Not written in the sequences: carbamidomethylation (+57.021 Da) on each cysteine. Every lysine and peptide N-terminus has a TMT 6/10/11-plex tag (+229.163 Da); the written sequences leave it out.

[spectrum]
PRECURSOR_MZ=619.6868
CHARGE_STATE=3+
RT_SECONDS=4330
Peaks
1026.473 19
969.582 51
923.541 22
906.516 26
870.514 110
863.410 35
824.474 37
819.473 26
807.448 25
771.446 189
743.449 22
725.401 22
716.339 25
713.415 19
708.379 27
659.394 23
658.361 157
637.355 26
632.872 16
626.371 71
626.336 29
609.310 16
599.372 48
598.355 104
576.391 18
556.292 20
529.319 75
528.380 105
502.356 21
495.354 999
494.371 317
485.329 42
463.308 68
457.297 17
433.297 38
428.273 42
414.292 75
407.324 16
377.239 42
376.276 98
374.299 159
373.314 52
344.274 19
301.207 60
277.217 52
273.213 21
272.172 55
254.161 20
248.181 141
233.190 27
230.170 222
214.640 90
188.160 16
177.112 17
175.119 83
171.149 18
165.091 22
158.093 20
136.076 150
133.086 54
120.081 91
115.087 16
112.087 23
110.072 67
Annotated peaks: {"y1 +R": 175.119, "y2 +P": 272.172, "y3 +R": 428.273, "y3(2+)": 214.640, "b1 +A": 301.207, "b2 +I": 414.292, "b3 +D": 529.319, "b4 +E": 658.361, "b5 +L": 771.446, "b6 +V": 870.514, "b7 +V": 969.582, "y1-NH3": 158.093, "y2-H2O": 254.161, "y5-CH4SO": 626.336, "y6-CH4SO": 725.401, "y7-CH4SO": 824.474, "y8-CH4SO": 923.541, "a1": 273.213, "a5": 743.449, "p-CH4SO(3+)": 598.355, "Imm-R-NH3": 112.087, "whole tag": 230.170}
Top hit: AIDELVVVVM[+15.9949]DRPR - very strong, 99%
Calculated mass: 1856.0393 Da | Intensity explained: 33% | Bond coverage: 10 of 13 | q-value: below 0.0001 | Observed mass: 1856.039 Da

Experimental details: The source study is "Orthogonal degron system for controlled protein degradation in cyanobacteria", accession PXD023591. The analysed material came from Synechococcus elongatus PCC 7942 = FACHB-805. Conditions of this sample: strain: PCC 7942; method: TMT labelling, nanoLC-MS/MS Q Exactive HF-X, HCD DDA; mixed conditions: uninduced, 2 h induced, 4 h induced degron system (3 replicates each). The digest was prepared with trypsin.